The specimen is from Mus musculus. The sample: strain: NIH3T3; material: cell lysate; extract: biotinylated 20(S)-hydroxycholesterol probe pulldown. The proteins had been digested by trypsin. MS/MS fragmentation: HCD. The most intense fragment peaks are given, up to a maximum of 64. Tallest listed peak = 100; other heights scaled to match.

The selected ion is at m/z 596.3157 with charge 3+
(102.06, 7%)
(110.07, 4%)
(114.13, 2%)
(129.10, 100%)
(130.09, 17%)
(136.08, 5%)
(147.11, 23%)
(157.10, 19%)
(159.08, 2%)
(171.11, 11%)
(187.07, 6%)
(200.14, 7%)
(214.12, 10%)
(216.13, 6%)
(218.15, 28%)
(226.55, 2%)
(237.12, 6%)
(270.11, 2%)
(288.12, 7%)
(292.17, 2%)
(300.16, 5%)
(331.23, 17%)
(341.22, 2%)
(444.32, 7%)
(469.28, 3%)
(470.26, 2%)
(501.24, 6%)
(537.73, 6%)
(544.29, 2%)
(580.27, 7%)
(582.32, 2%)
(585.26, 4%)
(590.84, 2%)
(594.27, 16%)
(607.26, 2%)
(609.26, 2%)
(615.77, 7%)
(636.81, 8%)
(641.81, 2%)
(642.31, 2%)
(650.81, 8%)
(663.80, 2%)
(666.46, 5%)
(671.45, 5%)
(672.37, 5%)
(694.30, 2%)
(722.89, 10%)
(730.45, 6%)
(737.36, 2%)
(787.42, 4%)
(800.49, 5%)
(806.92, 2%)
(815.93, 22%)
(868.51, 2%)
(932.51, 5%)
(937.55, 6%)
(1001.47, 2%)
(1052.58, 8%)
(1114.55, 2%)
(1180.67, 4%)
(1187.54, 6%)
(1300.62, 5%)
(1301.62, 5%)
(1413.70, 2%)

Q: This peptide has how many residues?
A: Number of residues: 15.

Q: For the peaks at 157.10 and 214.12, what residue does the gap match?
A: A gap of 57.02 fits glycine (G), residue mass 57.02.

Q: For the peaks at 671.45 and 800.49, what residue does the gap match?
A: The residue matching the gap of 129.04 is glutamate (E), residue mass 129.04.

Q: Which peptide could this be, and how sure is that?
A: [+43.0058]-LGETYKDHENIIIAK
Probability: 0.85
Runners-up: -

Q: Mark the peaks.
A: 147.11 -> y1+, 218.15 -> y2+, 331.23 -> y3+, 444.32 -> y4+, 671.45 -> y6+, 800.49 -> y7+, 937.55 -> y8+, 469.28 -> y8++, 1052.58 -> y9+, 1180.67 -> y10+, 590.84 -> y10++, 672.37 -> y11++, 722.89 -> y12++, 787.42 -> y13++, 815.93 -> y14++, 544.29 -> y14+++, 157.10 -> b1+, 214.12 -> b2+, 615.77 -> b10++, 130.09 -> y1-NH3+, 200.14 -> y2-H2O+, 582.32 -> y10-NH3++, 806.92 -> y14-H2O++, 663.80 -> b11-NH3++, 129.10 -> a1+, 159.08 -> internal GE-CO, 187.07 -> internal GE, 270.11 -> internal GET-H2O, 288.12 -> internal GET, 292.17 -> internal YK, 341.22 -> internal NII, 470.26 -> internal ENII, 102.06 -> imm(E), 110.07 -> imm(H), 136.08 -> imm(Y)